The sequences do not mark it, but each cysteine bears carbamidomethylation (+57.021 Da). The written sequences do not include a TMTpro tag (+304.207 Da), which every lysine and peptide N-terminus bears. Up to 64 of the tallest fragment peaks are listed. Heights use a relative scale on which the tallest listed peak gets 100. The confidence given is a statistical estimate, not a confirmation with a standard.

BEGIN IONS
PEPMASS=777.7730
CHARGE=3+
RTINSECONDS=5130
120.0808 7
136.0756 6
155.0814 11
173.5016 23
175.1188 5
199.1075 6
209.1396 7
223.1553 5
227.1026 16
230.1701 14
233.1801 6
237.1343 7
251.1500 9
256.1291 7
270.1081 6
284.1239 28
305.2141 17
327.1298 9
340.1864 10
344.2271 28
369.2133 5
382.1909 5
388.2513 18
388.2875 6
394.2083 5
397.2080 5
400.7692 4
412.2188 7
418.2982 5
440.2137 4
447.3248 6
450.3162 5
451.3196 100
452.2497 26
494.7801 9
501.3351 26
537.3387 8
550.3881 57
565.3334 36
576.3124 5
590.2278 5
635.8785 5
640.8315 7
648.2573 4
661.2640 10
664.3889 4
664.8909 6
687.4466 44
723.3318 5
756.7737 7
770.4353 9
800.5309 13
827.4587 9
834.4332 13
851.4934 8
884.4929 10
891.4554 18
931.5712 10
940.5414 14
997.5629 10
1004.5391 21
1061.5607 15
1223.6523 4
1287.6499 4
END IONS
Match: M[Oxidation]IPGDGIGPELMLHVK (near certain)
Modified residues: oxidation on M1
Calculated monoisotopic mass: 2330.2987 Da
Precursor mass error: -0.7 ppm
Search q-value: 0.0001
Protein match: Isocitrate dehydrogenase [NAD] subunit gamma 1, mitochondrial (Idh3g, P41565)
Organism: Rattus norvegicus
Observed mass: 2330.297 Da
Order taken from the database: P3-D5, P9-E10
What each peak is:
451.3196,y1
550.3881,y2
687.4466,y3
344.2271,y3²⁺
800.5309,y4
400.7692,y4²⁺
931.5712,y5
635.8785,y8²⁺
664.3889,y9²⁺
940.5414,y15²⁺
452.2497,b1
565.3334,b2
834.4332,b5
891.4554,b6
1004.5391,b7
1061.5607,b8
1287.6499,b10
501.3351,b2-CH4SO
770.4353,b5-CH4SO
827.4587,b6-CH4SO
997.5629,b8-CH4SO
1223.6523,b10-CH4SO
537.3387,a2
155.0814,internal PG
199.1075,internal PE-CO
209.1396,internal HV-CO
223.1553,internal LH-CO
227.1026,internal PE
237.1343,internal HV
251.1500,internal LH
270.1081,internal PGD
284.1239,internal GPE
327.1298,internal PGDG
340.1864,internal PEL
382.1909,internal MLH
397.2080,internal IGPE
440.2137,internal PGDGI
305.2141,cleaved tag

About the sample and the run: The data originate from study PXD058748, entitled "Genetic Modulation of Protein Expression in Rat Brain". The sample was obtained from Rattus norvegicus. The sample: material: whole brain. Peptides were produced with trypsin as the protease. The instrument in this experiment was Orbitrap Fusion; ions were fragmented by HCD.